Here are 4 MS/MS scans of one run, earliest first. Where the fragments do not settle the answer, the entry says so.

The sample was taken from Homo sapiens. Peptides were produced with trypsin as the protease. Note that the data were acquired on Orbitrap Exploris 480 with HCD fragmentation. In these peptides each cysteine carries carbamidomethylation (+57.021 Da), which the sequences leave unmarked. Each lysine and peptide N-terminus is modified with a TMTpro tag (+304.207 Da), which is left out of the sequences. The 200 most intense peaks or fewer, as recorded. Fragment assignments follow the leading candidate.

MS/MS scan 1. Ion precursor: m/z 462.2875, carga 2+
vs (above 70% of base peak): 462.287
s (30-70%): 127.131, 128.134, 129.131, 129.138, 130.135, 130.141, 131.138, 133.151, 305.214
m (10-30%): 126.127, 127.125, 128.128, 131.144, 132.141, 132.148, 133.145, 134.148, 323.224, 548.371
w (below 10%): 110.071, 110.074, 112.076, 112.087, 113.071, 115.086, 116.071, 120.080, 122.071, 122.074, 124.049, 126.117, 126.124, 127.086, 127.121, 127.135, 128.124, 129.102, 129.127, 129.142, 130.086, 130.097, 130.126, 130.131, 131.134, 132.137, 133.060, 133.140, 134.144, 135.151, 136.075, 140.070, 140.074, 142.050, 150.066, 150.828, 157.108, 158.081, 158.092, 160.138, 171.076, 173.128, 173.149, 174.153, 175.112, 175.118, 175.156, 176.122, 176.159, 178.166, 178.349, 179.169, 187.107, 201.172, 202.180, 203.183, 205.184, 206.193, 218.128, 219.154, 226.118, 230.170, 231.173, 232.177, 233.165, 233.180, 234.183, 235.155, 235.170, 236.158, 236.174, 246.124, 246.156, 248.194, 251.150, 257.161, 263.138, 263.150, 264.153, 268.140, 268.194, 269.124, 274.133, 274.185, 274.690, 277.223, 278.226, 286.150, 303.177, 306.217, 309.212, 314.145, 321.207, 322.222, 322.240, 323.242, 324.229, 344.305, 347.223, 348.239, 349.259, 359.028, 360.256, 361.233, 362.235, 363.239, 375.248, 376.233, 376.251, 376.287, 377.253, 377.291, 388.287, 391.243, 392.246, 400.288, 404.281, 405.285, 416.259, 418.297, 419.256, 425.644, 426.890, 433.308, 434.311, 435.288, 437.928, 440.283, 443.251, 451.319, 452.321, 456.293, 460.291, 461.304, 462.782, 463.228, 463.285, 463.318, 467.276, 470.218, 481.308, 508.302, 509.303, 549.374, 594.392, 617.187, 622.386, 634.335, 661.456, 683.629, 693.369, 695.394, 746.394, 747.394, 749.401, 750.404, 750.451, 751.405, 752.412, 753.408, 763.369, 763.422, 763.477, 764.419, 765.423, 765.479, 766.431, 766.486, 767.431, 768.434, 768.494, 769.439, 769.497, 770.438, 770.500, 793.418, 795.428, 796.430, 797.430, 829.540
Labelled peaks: none
Ranking: unassigned

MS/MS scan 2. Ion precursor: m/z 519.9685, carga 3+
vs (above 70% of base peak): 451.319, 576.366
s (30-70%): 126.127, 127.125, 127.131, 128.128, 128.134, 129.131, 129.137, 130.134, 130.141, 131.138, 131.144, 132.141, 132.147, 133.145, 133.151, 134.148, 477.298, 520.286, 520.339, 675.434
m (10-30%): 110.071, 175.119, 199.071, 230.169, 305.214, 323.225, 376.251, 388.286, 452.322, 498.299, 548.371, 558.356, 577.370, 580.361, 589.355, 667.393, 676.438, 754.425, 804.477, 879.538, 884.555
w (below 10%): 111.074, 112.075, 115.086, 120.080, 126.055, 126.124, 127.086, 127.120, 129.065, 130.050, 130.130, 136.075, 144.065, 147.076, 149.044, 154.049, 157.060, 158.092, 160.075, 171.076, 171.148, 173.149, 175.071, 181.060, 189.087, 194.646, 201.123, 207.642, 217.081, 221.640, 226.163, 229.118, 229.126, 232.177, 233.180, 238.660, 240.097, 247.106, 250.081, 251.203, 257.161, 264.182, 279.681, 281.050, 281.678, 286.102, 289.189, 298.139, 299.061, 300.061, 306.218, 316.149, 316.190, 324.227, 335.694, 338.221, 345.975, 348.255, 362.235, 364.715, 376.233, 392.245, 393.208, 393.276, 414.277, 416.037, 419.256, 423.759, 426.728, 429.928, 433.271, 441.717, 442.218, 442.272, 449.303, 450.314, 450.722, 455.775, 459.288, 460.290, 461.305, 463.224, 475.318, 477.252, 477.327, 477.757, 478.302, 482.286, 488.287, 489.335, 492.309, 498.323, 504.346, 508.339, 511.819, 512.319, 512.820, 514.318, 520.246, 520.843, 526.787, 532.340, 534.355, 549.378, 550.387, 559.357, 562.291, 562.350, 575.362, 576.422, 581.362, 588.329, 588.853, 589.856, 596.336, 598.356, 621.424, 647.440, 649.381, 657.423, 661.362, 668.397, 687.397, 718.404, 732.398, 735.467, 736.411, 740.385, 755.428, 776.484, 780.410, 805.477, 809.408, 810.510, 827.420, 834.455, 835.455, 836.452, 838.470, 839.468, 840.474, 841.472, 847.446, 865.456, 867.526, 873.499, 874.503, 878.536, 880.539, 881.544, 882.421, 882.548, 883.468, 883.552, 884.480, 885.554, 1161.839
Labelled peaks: 126.124: reporter ion | 126.127: reporter ion | 127.120: reporter ion | 127.125: reporter ion | 127.131: reporter ion | 128.128: reporter ion | 128.134: reporter ion | 129.131: reporter ion | 129.137: reporter ion | 130.130: reporter ion | 130.134: reporter ion | 130.141: reporter ion | 131.138: reporter ion | 131.144: reporter ion | 132.141: reporter ion | 132.147: reporter ion | 133.145: reporter ion | 133.151: reporter ion | 134.148: reporter ion | 147.076: int SS-CO | 157.060: int SS-H2O | 175.071: int SS | 189.087: int ES-CO | 199.071: int ES-H2O | 201.123: int TV | 217.081: int ES | 226.163: y1(2+) | 229.118: int VE | 281.678: y2-H2O(2+) | 298.139: int VES-H2O | 305.214: tag ion | 306.218: tag ion M+1 | 316.149: int VES | 348.255: a1 | 376.251: b1 | 449.303: a2 | 451.319: y1 | 452.322: y1 M+1 | 459.288: b2-H2O | 460.290: b2-H2O M+1 | 477.298: b2 | 478.302: b2 M+1 | 548.371: a3 | 549.378: a3 M+1 | 558.356: b3-H2O | 559.357: b3-H2O M+1 | 562.350: y2-H2O | 576.366: b3 | 577.370: b3 M+1 | 580.361: y2 | 581.362: y2 M+1 | 647.440: a4 | 649.381: y3-H2O | 657.423: b4-H2O | 667.393: y3 | 668.397: y3 M+1 | 675.434: b4 | 676.438: b4 M+1 | 736.411: y4-H2O | 754.425: y4 | 755.428: y4 M+1 | 776.484: a5 | 804.477: b5 | 805.477: b5 M+1 | 865.456: y5-H2O | 873.499: b6-H2O | 874.503: b6-H2O M+1 | 883.468: y5
Ranking:
1. ATVVESSEK	high, 98%

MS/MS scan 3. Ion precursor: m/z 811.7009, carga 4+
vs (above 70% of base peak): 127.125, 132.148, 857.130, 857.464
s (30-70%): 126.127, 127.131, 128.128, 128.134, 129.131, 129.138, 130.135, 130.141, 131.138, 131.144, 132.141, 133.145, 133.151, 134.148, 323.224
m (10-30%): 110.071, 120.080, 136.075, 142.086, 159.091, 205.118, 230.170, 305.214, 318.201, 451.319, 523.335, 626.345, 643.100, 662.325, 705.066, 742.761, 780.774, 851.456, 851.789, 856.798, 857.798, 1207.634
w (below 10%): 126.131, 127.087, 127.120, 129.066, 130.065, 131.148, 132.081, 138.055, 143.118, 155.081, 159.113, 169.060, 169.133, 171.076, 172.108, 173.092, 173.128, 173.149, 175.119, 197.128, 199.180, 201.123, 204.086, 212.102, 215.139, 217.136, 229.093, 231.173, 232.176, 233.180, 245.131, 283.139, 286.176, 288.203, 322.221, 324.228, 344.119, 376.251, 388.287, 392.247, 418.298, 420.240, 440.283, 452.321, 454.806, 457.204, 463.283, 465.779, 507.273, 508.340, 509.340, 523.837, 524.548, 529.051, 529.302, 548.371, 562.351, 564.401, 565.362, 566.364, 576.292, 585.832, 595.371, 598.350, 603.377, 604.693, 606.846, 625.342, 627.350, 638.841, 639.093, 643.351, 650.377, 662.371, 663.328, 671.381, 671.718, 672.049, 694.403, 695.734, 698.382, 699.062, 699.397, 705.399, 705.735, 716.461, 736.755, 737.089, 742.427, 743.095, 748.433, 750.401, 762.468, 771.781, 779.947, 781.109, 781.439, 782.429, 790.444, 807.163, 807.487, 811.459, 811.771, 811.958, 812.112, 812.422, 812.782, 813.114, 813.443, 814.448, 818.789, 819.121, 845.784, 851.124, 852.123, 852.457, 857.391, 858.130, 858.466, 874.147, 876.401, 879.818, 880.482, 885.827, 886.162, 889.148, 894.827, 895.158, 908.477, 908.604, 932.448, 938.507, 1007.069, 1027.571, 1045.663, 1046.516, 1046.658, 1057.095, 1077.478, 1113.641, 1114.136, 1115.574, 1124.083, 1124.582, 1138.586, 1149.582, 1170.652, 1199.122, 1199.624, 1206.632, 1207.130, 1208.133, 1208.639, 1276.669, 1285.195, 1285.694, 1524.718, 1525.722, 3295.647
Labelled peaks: none
Ranking: no peptide assigned

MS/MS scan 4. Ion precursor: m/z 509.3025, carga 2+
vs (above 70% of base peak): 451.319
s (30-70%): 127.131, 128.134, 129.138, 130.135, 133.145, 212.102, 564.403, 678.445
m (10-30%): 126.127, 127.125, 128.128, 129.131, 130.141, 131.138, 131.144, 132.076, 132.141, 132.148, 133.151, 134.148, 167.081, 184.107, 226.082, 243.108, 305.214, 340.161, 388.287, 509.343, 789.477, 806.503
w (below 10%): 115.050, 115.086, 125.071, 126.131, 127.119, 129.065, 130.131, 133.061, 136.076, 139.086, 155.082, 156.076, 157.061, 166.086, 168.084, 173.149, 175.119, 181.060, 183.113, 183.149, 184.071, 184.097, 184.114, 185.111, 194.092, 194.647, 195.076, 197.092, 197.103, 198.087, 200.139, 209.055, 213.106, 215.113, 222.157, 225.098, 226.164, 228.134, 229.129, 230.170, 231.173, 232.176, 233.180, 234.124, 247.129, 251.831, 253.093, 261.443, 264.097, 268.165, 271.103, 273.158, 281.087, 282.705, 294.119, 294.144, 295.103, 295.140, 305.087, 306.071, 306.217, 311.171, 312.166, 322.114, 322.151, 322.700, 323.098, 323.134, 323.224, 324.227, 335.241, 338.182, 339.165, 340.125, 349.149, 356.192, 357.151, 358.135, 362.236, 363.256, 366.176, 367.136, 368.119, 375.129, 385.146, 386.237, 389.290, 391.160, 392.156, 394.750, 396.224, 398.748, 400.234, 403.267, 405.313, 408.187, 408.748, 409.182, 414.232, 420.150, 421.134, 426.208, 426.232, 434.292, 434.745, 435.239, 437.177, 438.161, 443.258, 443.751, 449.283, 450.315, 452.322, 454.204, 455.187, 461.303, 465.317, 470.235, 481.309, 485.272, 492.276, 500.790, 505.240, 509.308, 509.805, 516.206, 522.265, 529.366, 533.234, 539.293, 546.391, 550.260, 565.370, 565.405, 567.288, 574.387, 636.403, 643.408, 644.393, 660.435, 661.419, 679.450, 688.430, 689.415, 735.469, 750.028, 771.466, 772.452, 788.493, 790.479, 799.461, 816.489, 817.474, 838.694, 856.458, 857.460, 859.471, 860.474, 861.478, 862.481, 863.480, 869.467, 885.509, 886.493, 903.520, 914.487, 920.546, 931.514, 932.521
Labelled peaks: none
Ranking: unidentified